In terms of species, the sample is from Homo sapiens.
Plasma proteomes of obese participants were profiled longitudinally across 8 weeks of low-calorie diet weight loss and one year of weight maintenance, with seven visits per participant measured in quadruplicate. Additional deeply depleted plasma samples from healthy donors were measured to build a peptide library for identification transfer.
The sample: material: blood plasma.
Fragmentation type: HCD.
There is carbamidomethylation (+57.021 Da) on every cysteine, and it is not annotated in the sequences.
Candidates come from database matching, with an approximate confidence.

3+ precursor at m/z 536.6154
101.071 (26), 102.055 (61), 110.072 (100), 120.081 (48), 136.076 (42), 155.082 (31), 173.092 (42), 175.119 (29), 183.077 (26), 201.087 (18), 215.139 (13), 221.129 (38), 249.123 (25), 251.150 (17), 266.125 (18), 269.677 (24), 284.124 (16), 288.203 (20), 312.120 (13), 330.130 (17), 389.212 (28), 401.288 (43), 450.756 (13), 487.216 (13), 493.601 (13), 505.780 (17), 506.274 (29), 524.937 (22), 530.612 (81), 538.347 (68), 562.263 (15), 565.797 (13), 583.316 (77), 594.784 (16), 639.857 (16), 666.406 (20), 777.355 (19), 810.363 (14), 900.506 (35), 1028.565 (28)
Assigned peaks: 175.12 [y1 +R]; 288.20 [y2 +L]; 401.29 [y3 +L]; 538.35 [y4 +H]; 269.68 [y4(2+)]; 666.41 [y5 +Q]; 900.51 [y7 +SF]; 450.76 [y7(2+)]; 1028.57 [y8 +Q]; 583.32 [y9(2+) +H]; 639.86 [y10(2+) +I]; 493.60 [y12(3+) +AE]; 201.09 [b2 +EA]; 330.13 [b3 +E]; 505.78 [y8-H2O(2+)]; 506.27 [y8-NH3(2+)]; 183.08 [b2-H2O]; 312.12 [b3-H2O]; 562.26 [b5-H2O]; 777.36 [b7-H2O]; 102.06 [a1]; 173.09 [a2]; 530.61 [precursor-H2O(3+)]; 251.15 [int(IH)]; 266.13 [int(HQ)]; 101.07 [immonium Q]; 110.07 [immonium H]; 120.08 [immonium F]
Likeliest peptide: EAEIHQSFQHLLR
Match probability: 99%
Modified residues: none
Elemental formula: C71H110N22O21
Monoisotopic mass: 1606.8216 Da
Precursor mass error: +1.7 ppm
Bond coverage: 11 of 12
From protein: Alpha-1-antichymotrypsin (SERPINA3, P01011)
Stretches of unproven order: S7-F8